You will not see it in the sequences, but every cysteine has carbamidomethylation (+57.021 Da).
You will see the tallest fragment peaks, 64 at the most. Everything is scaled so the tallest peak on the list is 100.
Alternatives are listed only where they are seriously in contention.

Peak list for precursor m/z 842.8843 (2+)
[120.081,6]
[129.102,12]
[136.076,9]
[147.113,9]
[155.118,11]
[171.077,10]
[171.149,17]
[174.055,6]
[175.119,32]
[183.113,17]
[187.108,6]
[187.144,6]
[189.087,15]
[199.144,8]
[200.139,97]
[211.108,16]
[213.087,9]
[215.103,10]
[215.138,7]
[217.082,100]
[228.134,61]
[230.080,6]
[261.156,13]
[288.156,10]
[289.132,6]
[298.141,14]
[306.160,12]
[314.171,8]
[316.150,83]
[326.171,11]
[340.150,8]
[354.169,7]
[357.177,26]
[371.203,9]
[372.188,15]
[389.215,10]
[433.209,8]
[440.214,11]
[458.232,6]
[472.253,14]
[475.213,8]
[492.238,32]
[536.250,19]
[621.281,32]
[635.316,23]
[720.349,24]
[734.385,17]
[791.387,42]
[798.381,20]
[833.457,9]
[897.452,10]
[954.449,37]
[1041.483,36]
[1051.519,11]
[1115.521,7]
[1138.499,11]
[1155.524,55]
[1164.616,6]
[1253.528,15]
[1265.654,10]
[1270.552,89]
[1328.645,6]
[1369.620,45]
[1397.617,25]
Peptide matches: {"TDVVDNSYAVEWMR": "firm"}
Calculated mass: 1683.7563 Da; Error: -1.3 ppm; Matched intensity: 57%; Stretches of unproven order: T1-D2
Fragment ions: 136.08 is imm(Y) | 171.15 is internal VV-CO | 175.12 is y1 | 187.11 is internal DV-CO | 189.09 is a2 | 199.14 is internal VV | 215.10 is internal DV | 217.08 is b2 | 288.16 is a3 | 289.13 is y2-NH3 | 298.14 is b3-H2O | 306.16 is y2 | 314.17 is internal DVV | 316.15 is b3 | 475.21 is y3-NH3 | 492.24 is y3 | 621.28 is y4 | 720.35 is y5 | 791.39 is y6 | 954.45 is y7 | 1041.48 is y8 | 1138.50 is y9-NH3 | 1155.52 is y9 | 1253.53 is y10-NH3 | 1270.55 is y10 | 1369.62 is y11

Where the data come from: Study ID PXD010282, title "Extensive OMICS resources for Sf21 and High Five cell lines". The study covers Spodoptera frugiperda and Trichoplusia ni. Conditions of this sample: strain: Sf21; material: cells; extract: tryptic peptides, high pH reversed-phase prefractionated; method: MaxQuant Andromeda peak list, HCD FTMS. The peptides result from digestion with trypsin. These are deconvoluted peaks, so an ion of higher charge, the precursor included, can appear at its 1+ m/z.